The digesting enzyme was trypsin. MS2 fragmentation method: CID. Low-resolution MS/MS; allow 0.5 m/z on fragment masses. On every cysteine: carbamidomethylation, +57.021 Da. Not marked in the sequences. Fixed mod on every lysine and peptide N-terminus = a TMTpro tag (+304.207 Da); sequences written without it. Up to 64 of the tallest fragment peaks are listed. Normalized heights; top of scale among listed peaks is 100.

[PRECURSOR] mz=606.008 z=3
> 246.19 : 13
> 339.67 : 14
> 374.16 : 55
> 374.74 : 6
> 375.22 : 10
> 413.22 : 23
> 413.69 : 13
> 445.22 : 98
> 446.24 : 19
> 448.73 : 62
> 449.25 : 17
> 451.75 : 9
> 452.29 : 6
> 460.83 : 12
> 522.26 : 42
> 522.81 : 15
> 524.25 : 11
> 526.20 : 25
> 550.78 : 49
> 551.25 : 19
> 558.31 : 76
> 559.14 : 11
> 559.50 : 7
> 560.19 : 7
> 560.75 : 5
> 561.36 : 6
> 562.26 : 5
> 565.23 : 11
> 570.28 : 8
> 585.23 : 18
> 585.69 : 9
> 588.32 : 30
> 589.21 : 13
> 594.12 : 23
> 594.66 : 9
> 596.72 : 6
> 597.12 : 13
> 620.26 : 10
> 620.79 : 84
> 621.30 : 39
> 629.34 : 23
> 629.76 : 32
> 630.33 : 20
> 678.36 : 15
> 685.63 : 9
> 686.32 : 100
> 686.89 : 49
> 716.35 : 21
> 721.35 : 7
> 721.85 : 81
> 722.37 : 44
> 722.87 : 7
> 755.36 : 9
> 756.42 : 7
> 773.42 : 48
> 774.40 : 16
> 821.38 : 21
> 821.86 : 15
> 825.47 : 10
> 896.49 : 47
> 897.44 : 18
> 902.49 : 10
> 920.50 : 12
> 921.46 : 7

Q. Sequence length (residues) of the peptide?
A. It contains 14 residues.

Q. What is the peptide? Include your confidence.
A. M[+15.9949]ILFAFGSALAQAR (prob. 99%)

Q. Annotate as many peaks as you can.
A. 686.32 b10++ | 445.22 y4 | 620.79 b9-H2O++ | 721.85 b11++ | 558.31 y5 | 374.16 y3 | 550.78 b7++ | 773.42 y8 | 896.49 b5 | 629.76 b9++ | 629.34 y6 | 716.35 y7 | 821.38 b13++ | 446.24 y4 iso1 | 897.44 b5 iso1 | 774.40 y8 iso1 | 678.36 b3 | 246.19 y2 | 460.83 y9++ | 920.50 y9 | 565.23 b2 | 559.14 y5 iso1 | 902.49 y9-H2O | 825.47 b4 | 570.28 y11++ | 921.46 y9 iso1 | 452.29 b1 | 560.75 y11-H2O++